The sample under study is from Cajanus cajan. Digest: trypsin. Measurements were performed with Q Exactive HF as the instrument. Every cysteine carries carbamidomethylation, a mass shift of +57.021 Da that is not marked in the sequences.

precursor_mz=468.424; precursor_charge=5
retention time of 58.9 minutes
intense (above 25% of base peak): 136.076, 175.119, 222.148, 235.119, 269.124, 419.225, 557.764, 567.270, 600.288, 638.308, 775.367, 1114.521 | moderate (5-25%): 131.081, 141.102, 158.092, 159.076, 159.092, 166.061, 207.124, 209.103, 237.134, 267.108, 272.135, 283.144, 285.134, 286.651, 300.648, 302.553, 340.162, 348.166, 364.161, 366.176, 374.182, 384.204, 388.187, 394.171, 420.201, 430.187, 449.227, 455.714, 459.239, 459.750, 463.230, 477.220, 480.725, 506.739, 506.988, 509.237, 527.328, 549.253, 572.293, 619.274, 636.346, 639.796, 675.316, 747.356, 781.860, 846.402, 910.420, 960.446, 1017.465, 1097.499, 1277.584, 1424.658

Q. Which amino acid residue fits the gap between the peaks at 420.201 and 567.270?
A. The two peaks differ by 147.069; this matches phenylalanine (F), residue mass 147.068.

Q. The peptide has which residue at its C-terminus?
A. Arginine (R)

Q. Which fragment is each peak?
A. 131.081 = a2, 136.076 = imm Y, 158.092 = y1-NH3, 159.076 = b2, 175.119 = y1, 207.124 = PH-CO internal, 209.103 = AH internal, 235.119 = PH internal, 237.134 = VH internal, 267.108 = HE internal, 269.124 = PGN internal, 272.135 = y2-NH3, 285.134 = HF internal, 340.162 = PGNA internal, 348.166 = HEV-H2O internal, 364.161 = PHE internal, 366.176 = HEV internal, 384.204 = VHF internal, 388.187 = y6^2, 420.201 = y3, 463.230 = VPHE internal, 477.220 = PGNAH internal, 480.725 = y8^2, 509.237 = y9^2, 549.253 = y10-NH3^2, 557.764 = y10^2, 567.270 = y4, 600.288 = PHEVH internal, 638.308 = y5, 675.316 = y17^3, 747.356 = PHEVHF internal, 775.367 = y6, 846.402 = y7, 960.446 = y8, 1017.465 = y9, 1097.499 = y10-NH3, 1114.521 = y10, 1277.584 = y11, 1424.658 = y12

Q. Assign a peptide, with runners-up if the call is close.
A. ASGVPHEVHFYPGNAHAFMNR (very strong)

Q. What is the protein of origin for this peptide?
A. Protein usf (KK1_034955, A0A151RM14), residues 186 to 206.

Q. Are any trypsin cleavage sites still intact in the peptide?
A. No, none.

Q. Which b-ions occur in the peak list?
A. b2.

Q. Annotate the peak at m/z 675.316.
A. Peak m/z 675.316 -> y17^3: the last 17 residues (PHEVHFYPGNAHAFMNR), charge 3+.